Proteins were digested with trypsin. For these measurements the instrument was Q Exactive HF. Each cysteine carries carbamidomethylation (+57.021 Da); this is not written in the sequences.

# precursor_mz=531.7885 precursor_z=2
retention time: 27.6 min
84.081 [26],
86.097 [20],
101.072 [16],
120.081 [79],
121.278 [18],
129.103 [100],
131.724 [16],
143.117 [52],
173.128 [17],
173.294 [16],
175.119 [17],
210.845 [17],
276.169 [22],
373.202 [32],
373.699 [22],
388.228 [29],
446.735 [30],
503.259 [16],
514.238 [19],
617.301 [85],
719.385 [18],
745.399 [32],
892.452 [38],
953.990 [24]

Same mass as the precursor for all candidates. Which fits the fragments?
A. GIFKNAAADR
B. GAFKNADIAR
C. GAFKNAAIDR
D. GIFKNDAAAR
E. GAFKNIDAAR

Choose D, GIFKNDAAAR.

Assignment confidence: 0.99
Fragment annotation: 84.08 -> imm. K-NH3, 86.10 -> imm. L/I, 120.08 -> imm. F, 143.12 -> a2, 175.12 -> y1, 276.17 -> int FK, 373.20 -> y7++, 373.70 -> b7++, 388.23 -> y4, 446.74 -> y8++, 503.26 -> y5, 617.30 -> y6, 745.40 -> y7, 892.45 -> y8